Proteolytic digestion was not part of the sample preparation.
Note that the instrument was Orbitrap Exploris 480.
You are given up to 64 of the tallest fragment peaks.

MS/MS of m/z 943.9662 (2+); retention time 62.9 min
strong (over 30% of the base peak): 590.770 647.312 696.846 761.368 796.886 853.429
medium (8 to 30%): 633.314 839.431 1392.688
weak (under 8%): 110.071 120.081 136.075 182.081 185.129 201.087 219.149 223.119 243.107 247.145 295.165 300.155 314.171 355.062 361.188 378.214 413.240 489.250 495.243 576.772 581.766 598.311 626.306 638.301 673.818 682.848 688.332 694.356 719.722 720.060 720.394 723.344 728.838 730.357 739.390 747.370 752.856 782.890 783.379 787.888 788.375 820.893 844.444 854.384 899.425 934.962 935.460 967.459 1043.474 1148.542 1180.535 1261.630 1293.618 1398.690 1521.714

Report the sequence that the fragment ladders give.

Precursor neutral mass is 1885.918 Da (m/z 943.9662, charge state 2+).

The y ladder begins at 19.018 (water plus a proton) and is read from the C-terminus:
y1 182.081: +163.063 = Y
y2 295.165: +113.084 = L/I
y4 495.243: +200.078 = a gap (could be A + E, in either order)
y? 1148.542: +653.299 = a gap of unknown composition
y? 1261.630: +113.088 = L/I
y? 1398.690: +137.060 = H
Subtracting the last y ion from MH+: 488.24 = a gap of unknown composition

b series, reading in from the N-terminus, initial value a proton (1.007):
b2 247.145: +246.138 = a gap (could be F + V, in either order)
b3 361.188: +114.043 = N
b4 489.250: +128.062 = Q
b5 626.306: +137.056 = H
b6 739.390: +113.084 = L/I
b7 899.425: +160.035 = C(+57.02)
b9 1043.474: +144.049 = a gap (could be G + S, in either order)
b10 1180.535: +137.061 = H
b11 1293.618: +113.083 = L/I
b12 1392.688: +99.070 = V

Partial sequence: (246.138 Da)NQHLC[Carbamidomethyl](144.049 Da)HLV(200.078 Da)LY. Leu and Ile weigh the same, so both are written L.

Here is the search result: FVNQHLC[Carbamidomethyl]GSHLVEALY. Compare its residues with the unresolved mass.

- FV: calculated 246.137, observed 246.138
- GS: calculated 144.053, observed 144.049
- EA: calculated 200.080, observed 200.078
Its calculated mass is 1885.915 Da, and the precursor gives 1885.918.

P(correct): 0.99
Fragment assignments:
110.071: imm(H)
120.081: imm(F)
136.075: imm(Y)
182.081: y1
185.129: internal AL
201.087: internal EA
219.149: a2
243.107: internal NQ
247.145: b2
295.165: y2
300.155: internal VEA
314.171: internal EAL
361.188: b3
413.240: internal LVEA
489.250: b4
495.243: y4
581.766: b10-18^2+
590.770: b10^2+
598.311: a5
626.306: b5
638.301: b11-18^2+
647.312: b11^2+
688.332: b12-17^2+
696.846: b12^2+
739.390: b6
752.856: b13-17^2+
761.368: b13^2+
787.888: b14-18^2+
788.375: b14-17^2+
796.886: b14^2+
820.893: y14^2+
853.429: b15^2+
899.425: b7
934.962: precursor-18^2+
935.460: precursor-17^2+
1043.474: b9
1148.542: y10
1180.535: b10
1261.630: y11
1293.618: b11
1392.688: b12
1398.690: y12